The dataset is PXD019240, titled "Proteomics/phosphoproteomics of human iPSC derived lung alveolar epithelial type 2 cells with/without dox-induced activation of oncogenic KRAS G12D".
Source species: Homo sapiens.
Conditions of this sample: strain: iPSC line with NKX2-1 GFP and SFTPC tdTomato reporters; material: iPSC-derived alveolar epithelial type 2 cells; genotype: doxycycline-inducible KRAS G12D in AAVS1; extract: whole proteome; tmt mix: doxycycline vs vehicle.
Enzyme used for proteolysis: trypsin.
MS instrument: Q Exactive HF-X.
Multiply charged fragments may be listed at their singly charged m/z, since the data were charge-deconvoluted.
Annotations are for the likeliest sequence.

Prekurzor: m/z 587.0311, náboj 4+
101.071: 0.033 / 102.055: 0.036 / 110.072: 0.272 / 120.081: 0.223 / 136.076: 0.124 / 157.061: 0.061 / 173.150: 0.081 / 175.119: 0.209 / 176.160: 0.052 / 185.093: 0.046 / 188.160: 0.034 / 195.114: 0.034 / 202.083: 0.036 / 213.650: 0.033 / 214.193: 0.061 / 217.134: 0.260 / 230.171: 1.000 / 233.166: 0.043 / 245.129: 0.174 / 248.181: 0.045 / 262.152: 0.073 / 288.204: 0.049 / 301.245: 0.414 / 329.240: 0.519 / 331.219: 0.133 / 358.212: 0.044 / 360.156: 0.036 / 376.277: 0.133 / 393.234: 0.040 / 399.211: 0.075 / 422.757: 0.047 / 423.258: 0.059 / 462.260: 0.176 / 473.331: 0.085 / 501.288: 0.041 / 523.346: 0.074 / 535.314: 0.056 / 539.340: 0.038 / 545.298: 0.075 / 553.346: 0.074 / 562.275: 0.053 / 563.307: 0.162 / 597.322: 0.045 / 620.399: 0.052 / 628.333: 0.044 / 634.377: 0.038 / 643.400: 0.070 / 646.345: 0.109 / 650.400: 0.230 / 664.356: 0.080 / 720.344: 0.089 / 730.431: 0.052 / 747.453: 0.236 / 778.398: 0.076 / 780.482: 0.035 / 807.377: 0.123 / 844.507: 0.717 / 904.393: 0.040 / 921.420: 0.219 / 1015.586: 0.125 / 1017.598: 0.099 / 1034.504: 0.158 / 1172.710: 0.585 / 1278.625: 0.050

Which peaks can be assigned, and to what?
110.072  imm(H)
120.081  imm(F)
136.076  imm(Y)
175.119  y1
230.171  whole tag
262.152  y2
331.219  b1
358.212  internal PFL
360.156  internal DPF
399.211  y3
462.260  b2
535.314  a3
545.298  b3-H2O
562.275  y4
563.307  b3
646.345  b4-H2O
664.356  b4
720.344  y6
778.398  b5
807.377  y7
904.393  y8-NH3
921.420  y8
1034.504  y9
1278.625  y11

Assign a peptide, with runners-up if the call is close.
[TMT6plex]-TMTTNSSDPFLNSGTYHSR 99%

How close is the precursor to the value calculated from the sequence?
-0.2 ppm, based on a calculated m/z of 587.0312.

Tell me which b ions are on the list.
b1, b2, b3, b4 and b5.

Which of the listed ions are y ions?
y1, y2, y3, y4, y6, y7, y8, y9 and y11.